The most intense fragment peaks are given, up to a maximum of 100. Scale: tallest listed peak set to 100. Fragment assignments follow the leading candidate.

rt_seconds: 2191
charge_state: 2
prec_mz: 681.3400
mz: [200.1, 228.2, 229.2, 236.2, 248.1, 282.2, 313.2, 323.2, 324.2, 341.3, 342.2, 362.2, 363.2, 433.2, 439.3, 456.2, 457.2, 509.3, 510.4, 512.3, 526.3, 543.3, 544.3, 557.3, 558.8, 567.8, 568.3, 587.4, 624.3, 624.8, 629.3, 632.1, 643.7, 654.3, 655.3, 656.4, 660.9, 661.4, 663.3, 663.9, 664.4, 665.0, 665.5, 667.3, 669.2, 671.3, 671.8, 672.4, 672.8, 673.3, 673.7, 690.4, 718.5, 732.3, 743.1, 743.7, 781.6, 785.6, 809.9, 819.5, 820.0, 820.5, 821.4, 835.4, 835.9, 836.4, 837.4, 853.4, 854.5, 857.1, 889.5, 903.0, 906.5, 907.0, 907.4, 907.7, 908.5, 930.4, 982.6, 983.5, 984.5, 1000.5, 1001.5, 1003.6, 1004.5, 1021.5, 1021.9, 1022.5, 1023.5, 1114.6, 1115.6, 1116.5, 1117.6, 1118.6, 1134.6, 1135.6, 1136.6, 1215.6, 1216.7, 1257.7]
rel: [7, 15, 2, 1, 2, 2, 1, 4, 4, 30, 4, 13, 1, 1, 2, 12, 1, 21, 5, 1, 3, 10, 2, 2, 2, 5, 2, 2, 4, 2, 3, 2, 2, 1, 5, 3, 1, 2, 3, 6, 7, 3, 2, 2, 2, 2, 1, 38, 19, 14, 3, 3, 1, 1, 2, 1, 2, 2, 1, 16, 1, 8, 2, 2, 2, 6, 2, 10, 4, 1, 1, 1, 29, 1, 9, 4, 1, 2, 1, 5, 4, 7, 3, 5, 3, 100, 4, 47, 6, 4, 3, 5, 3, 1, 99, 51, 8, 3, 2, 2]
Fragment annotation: 1021.5 (y8) | 1134.6 (y9) | 1135.6 (y9 isotope) | 341.3 (b3) | 906.5 (y7) | 509.3 (y4) | 819.5 (y6) | 228.2 (b2) | 362.2 (y3) | 456.2 (b4) | 853.4 (b7) | 543.3 (b5) | 200.1 (a2) | 1000.5 (b8) | 836.4 (b7-NH3) | 1003.6 (y8-H2O) | 1116.5 (y9-H2O) | 655.3 (y5-NH3) | 567.8 (y9 2+) | 510.4 (y4 isotope) | 983.5 (b8-NH3) | 624.3 (y10 2+) | 1114.6 (b9) | 323.2 (b3-H2O) | 854.5 (b7 isotope) | 984.5 (b8-NH3 isotope) | 1115.6 (b9 isotope) | 1001.5 (b8 isotope) | 1215.6 (b10) | 690.4 (b6) | 526.3 (b5-NH3) | 837.4 (b7-NH3 isotope) | 1216.7 (b10 isotope) | 544.3 (b5 isotope) | 363.2 (y3 isotope) | 457.2 (b4 isotope)
Likeliest peptide: NLLDSFYFNTK
Match confidence: confident, 99%
PTMs: none; Formula: C64H92N14O19; Bonds covered: 10 of 10; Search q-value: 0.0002; Protein: DNA-directed RNA polymerase subunit beta (rpoB, B7GUG7); Protein's organism: Bifidobacterium longum; Precursor neutral mass: 1360.665 Da

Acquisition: Species in the dataset: Bifidobacterium longum subsp. infantis and Bifidobacterium longum subsp. infantis ATCC 15697 = JCM 1222 = DSM 20088. Mid-exponential cell pellets, PBS-washed, lysed in SDS and sonicated; S-Trap reduction, alkylation and trypsin digestion; ZipTip C18 cleanup; Easy-nLC 1000 nanoLC on Orbitrap Fusion, label-free, PEAKS search with 15N as a variable modification. Experimental condition: strain: ATCC 15697 (UMA 272); material: cells; medium: modified MRS with L-cysteine 0.03% only; time: mid-exponential phase. The sample was digested using trypsin. Data acquired on Orbitrap Fusion. Expect fragment mass errors of up to 0.5 m/z.